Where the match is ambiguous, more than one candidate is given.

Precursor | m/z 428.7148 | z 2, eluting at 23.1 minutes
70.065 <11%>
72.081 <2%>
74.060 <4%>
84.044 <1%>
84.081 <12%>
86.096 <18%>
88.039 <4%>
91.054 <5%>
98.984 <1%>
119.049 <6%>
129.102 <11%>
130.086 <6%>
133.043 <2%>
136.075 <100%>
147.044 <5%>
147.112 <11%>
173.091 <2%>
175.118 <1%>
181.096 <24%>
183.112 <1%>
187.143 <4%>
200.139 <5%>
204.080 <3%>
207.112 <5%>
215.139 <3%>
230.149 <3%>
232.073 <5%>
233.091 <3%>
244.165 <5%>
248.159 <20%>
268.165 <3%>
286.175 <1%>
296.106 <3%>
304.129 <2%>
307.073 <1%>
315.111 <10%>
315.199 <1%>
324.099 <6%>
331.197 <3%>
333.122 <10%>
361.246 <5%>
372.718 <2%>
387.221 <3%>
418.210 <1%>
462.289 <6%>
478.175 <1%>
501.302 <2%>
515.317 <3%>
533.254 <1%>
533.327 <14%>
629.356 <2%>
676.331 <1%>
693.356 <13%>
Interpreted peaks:
y1 147.112
y2 248.159
y3 361.246
y4 462.289
y5 533.327
y6 693.356
b2 324.099
y1-H2O 129.102
y1-NH3 130.086
y2-H2O 230.149
y5-H2O 515.317
y6-NH3 676.331
b4-H2O 478.175
a2 296.106
AT internal 173.091
TI-CO internal 187.143
C(+57.02)A-CO internal 204.080
TI internal 215.139
C(+57.02)A internal 232.073
ATI-H2O internal 268.165
ATI internal 286.175
C(+57.02)AT-H2O internal 315.111
C(+57.02)AT internal 333.122
ATIT internal 387.221
immonium T 74.060
immonium K-NH3 84.081
immonium L/I 86.096
immonium C(cam) 133.043
immonium Y 136.075
Possible identities:
- YC(+57.02)ATITK (near certain)
Formula: C37H61N9O12S | Explained intensity: 74% | Backbone bonds with an ion: 6 of 6 | From protein: 2-hydroxyacyl-CoA lyase 2 (MEDL_56214, A0A8S3UCU0) | Organism: Mytilus edulis | Measured neutral mass: 855.415 Da

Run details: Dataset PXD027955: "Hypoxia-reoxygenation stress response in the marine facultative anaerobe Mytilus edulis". Species: Mytilus edulis. Recorded for this sample: material: digestive gland mitochondria; extract: phosphoprotein enrichment; treatment: normoxic control. The proteins were cleaved with trypsin. Mass spectrometer used: Q Exactive.